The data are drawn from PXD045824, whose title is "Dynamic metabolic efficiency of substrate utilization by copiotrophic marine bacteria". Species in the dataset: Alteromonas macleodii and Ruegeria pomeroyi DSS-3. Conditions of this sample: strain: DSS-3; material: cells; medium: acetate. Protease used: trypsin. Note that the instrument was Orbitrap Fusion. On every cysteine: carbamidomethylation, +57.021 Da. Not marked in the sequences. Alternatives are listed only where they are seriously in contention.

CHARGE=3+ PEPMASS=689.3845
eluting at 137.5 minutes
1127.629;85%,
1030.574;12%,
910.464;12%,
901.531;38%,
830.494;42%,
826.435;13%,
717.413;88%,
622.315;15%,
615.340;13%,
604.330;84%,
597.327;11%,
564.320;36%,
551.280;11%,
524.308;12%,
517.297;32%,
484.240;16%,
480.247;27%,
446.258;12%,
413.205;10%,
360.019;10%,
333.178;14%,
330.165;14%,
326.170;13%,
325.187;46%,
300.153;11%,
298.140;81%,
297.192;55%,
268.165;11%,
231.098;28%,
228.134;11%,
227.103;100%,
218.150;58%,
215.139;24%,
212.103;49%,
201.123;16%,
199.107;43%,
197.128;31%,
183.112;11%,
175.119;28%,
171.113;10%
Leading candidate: ITEVTAPGGLPEALLSALDAK
P(correct): 99%
Could also be: n/a
Chemical formula: C92H156N22O31
Mass error: +0.5 ppm
Share of listed intensity explained: 85%
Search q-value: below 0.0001
From protein: Uncharacterized protein (SPO0951, Q5LUV1)
Position in protein: 136-156
Taxon: Ruegeria pomeroyi
Order not fixed by the main ion series: I1-T2, E3-A6, P7-G9, A20-K21
Fragment annotation:
227.10  internal PE
717.41  y7
1127.63  y11
604.33  y6
298.14  internal PEA
218.15  y2
212.10  internal PGG
325.19  internal PGGL
199.11  internal PE-CO
830.49  y8
901.53  y9
564.32  y11²⁺
517.30  y5
197.13  b2-H2O
231.10  internal TE
215.14  b2
201.12  y2-NH3
333.18  y3
330.17  internal TEV
326.17  b3-H2O
615.34  b6
826.44  b9
446.26  y4
1030.57  y10
524.31  internal PEALL
228.13  internal GGL
597.33  b6-H2O
268.17  internal GLP
300.15  internal ALD
551.28  internal PGGLPE
171.11  internal GL